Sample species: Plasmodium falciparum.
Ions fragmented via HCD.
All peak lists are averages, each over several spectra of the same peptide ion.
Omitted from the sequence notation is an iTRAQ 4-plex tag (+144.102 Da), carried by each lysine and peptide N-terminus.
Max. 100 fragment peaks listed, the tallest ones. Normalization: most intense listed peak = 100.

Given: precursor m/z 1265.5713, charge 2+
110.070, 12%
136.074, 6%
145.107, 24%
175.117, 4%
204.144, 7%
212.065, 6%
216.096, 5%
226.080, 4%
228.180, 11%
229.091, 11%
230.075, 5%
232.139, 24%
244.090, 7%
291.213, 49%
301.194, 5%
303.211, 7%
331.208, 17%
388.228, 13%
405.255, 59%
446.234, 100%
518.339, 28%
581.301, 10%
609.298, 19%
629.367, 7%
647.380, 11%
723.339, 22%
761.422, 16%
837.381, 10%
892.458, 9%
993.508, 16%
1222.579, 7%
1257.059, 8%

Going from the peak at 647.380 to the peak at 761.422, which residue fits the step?
Between the peaks lies a gap of 114.042, matching asparagine (N), for which the residue mass is 114.043.

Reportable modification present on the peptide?
None.

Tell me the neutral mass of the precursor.
M = (m/z − 1.00728) × 2 = 2529.128 Da.

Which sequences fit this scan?
SVDYNNNNNENDTMNEINK
Reliability: 99%

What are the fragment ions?
* 446.234 = b(3)
* 405.255 = y(2)
* 291.213 = y(1)
* 518.339 = y(3)
* 145.107 = intact tag
* 232.139 = b(1)
* 723.339 = b(5)
* 609.298 = b(4)
* 331.208 = b(2)
* 993.508 = y(7)
* 761.422 = y(5)
* 388.228 = y(2)-NH3
* 229.091 = internal NN
* 647.380 = y(4)
* 837.381 = b(6)
* 581.301 = a(4)
* 892.458 = y(6)
* 1257.059 = p-NH3++
* 204.144 = a(1)
* 1222.579 = y(9)
* 303.211 = a(2)
* 629.367 = y(4)-H2O
* 244.090 = internal NE
* 136.074 = immonium Y
* 216.096 = internal NE-CO
* 230.075 = internal ND
* 226.080 = internal NE-H2O

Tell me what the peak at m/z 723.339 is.
It is b(5) at m/z 723.339: the first 5 residues (SVDYN), charge 1+.